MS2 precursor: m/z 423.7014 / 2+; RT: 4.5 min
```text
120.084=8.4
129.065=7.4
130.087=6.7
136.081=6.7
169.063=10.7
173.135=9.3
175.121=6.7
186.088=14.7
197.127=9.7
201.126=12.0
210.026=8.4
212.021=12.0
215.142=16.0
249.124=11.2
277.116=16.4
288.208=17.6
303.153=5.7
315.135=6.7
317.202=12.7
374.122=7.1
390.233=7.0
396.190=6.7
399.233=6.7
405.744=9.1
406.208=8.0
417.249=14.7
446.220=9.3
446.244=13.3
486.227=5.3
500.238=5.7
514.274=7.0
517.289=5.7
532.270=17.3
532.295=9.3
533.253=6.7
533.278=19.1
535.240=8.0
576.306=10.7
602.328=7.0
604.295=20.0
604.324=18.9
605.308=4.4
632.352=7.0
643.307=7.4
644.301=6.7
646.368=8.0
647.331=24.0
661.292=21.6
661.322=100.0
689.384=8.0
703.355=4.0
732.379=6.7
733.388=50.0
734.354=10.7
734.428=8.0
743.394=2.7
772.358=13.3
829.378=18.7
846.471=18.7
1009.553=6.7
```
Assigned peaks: 175.121 y1, 288.208 y2, 417.249 y3, 532.270 y4, 661.322 y5, 186.088 b2, 315.135 b3, 399.233 y3-H2O, 514.274 y4-H2O, 643.307 y5-H2O, 644.301 y5-NH3, 772.358 y6-NH3, 169.063 b2-NH3, 374.122 int. EDE
Possible sequences:
  GQEDELR, 0.99
Modifications: none | Formula: C33H55N11O15 | Calculated monoisotopic mass: 845.3879 Da | Precursor mass error: +0.4 ppm | Bonds covered: 5 of 6 | Protein match: Fructose-bisphosphate aldolase (A0A0K0DUQ0) | Residues: 25-31

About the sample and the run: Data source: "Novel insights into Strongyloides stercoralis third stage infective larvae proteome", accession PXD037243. The origin of the sample is Strongyloides stercoralis. The study characterises the proteome of Strongyloides stercoralis infective third-stage larvae (iL3) cultured from the stool of an infected person. Identified proteins were annotated by GO and InterPro terms and screened for low homology and predicted B-cell epitopes to propose serodiagnostic candidates. There is no comparison between conditions. Experimental condition: material: infective third-stage larvae (iL3); time: 3 days agar plate culture; extract: RapiGest SF in TEAB lysate, tryptic digest. The peptides result from digestion with trypsin. Tandem mass spectra were obtained on TripleTOF 5600.